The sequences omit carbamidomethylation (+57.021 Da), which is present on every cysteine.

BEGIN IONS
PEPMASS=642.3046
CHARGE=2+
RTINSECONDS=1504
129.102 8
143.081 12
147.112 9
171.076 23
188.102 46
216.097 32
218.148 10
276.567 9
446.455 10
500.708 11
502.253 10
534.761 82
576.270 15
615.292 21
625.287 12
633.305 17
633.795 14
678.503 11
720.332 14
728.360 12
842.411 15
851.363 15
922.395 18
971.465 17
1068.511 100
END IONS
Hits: {"NTPENLHEMAK": "near certain"}
Formula: C53H86N16O19S
Theoretical neutral mass: 1282.5976 Da
Matched intensity: 74%
Backbone bonds with an ion: 6 of 10
Species: Homo sapiens
Measured neutral mass: 1282.595 Da
Residues whose order the peaks leave open: N1-T2, N5-L6, H7-M9
Fragment matches: 147.112 is y1+, 218.148 is y2+, 615.292 is y5+, 842.411 is y7+, 971.465 is y8+, 1068.511 is y9+, 534.761 is y9++, 216.097 is b2+, 129.102 is y1-H2O+, 576.270 is y10-H2O++, 188.102 is a2+, 633.305 is precursor-H2O++, 633.795 is precursor-NH3++, 720.332 is int(PENLHE)

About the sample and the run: Origin (species): Homo sapiens. The sample: material: retinal pigment epithelium, organelle-enriched fraction; clinical group: no AMD (Minnesota Grading System stage 1). The proteins underwent trypsin digestion. The data come from Orbitrap Fusion Lumos.